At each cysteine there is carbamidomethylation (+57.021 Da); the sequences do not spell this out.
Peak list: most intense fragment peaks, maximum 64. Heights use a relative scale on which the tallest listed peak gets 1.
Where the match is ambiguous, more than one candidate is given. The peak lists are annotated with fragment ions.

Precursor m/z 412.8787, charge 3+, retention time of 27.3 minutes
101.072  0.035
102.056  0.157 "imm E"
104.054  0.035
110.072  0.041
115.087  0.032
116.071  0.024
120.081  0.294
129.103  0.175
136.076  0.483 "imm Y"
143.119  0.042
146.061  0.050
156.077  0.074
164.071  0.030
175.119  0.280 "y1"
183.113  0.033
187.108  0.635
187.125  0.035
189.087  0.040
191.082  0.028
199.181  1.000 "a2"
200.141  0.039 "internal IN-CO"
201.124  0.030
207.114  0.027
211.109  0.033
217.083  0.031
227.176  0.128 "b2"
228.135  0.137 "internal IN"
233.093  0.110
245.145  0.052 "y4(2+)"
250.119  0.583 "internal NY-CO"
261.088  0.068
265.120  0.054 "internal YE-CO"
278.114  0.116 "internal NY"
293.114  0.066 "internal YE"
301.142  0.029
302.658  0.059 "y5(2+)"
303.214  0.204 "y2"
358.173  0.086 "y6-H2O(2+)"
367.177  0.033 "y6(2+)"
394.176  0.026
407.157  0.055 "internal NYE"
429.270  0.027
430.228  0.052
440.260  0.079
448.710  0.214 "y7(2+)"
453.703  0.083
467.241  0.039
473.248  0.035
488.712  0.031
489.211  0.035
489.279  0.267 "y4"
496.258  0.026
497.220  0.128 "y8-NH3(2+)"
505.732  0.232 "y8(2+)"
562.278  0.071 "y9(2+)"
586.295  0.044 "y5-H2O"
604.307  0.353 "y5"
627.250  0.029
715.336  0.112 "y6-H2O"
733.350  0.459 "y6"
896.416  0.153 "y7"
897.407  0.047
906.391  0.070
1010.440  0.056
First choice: LINYEDGEKR (confidence 99%)
Elemental formula: C53H85N15O19
Monoisotopic mass: 1235.6146 Da
Precursor error: -0.3 ppm
Protein's organism: Marchantia polymorpha
Termini: one end was not made by the enzyme

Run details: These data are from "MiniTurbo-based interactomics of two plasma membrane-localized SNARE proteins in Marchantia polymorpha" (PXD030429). In terms of species, the sample is from Marchantia polymorpha. Proteins were digested with trypsin. Which instrument and fragmentation? Q Exactive and HCD.